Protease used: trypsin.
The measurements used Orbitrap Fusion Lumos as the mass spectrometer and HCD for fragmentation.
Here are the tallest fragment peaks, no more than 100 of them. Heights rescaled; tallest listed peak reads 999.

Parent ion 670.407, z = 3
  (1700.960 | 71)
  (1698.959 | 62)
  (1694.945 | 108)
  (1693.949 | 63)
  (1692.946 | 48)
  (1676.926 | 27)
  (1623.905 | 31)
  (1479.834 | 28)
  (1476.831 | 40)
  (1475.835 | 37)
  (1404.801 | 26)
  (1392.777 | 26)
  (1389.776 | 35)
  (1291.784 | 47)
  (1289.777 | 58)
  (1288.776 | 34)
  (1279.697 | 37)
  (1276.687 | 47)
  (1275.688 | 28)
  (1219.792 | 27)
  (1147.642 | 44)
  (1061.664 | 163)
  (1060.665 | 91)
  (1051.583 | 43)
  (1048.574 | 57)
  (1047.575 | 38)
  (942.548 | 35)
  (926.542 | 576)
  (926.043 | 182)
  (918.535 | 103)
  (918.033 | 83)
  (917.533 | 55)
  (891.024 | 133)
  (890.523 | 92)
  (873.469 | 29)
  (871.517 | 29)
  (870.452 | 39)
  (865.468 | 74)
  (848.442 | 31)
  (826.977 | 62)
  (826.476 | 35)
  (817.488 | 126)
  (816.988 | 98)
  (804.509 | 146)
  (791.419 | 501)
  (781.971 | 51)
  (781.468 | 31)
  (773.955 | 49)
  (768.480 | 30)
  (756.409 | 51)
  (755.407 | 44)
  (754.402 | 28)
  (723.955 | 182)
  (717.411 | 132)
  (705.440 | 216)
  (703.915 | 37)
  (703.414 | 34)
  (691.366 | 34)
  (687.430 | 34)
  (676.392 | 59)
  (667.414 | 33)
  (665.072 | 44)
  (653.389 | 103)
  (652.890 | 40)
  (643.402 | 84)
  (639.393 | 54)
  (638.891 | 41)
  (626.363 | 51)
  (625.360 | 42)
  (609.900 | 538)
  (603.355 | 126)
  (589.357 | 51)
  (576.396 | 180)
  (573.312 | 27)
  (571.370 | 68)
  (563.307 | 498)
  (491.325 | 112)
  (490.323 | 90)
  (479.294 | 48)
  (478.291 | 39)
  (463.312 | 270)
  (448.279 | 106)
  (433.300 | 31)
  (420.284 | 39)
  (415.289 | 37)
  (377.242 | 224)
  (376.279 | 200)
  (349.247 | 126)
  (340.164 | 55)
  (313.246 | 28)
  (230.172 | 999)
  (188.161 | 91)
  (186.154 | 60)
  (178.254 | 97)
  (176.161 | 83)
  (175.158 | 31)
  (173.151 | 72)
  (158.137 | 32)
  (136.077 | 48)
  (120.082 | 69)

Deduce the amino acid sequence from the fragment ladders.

With m/z 670.407 and charge 3+, the precursor has a neutral mass of 2008.199 Da.

For the y series, read from the C-terminus and start from water plus a proton (19.018):
y1 376.279: +357.261 = K(+229.16)
y2 463.312: +87.033 = S
y3 576.396: +113.084 = L/I
y4 705.440: +129.044 = E
y5 804.509: +99.069 = V
Difference between MH+ and the last y ion: 1204.70 = unidentified residues

Here is the b series, read from the N-terminus and starting from a proton (1.007):
b1 377.242: +376.235 = F with the terminal +229.16
b2 448.279: +71.037 = A
b3 563.307: +115.028 = D
b4 676.392: +113.085 = L/I
b5 791.419: +115.027 = D
b6 848.442: +57.023 = G

From b 848.442, y 804.509 and the neutral mass: 357.26 = K(+229.16)

So the match is [+229.1629]-FADLDGK[+229.1629]VEISK[+229.1629], and its mass works out to 2008.181 Da. The ladders do not distinguish L from I.

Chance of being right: 99%
Fragment assignments: y1+ = 376.279 | y2+ = 463.312 | y3+ = 576.396 | y4+ = 705.440 | y5+ = 804.509 | y7++ = 609.900 | y8++ = 667.414 | y9++ = 723.955 | y10++ = 781.468 | y11++ = 816.988 | b1+ = 377.242 | b2+ = 448.279 | b3+ = 563.307 | b4+ = 676.392 | b5+ = 791.419 | b6+ = 848.442 | b7++ = 603.355 | b8++ = 652.890 | b9++ = 717.411 | b10++ = 773.955 | y4-H2O+ = 687.430 | a1+ = 349.247 | a2+ = 420.284 | int. GK[+229.1629] = 415.289 | int. LDGK[+229.1629] = 643.402 | F immonium = 120.082 | cleaved tag = 230.172 | y10++ M+1 = 781.971 | y11++ M+1 = 817.488
Further peaks fit a co-eluting peptide: [+229.1629]-TFFENNQELYGGK[+229.1629]/3 at m/z 669.03, with y2+ = 433.300 | b2+ = 478.291 | y3+ = 490.323 | b3+ = 625.360 | y4+ = 653.389 | b4+ = 754.402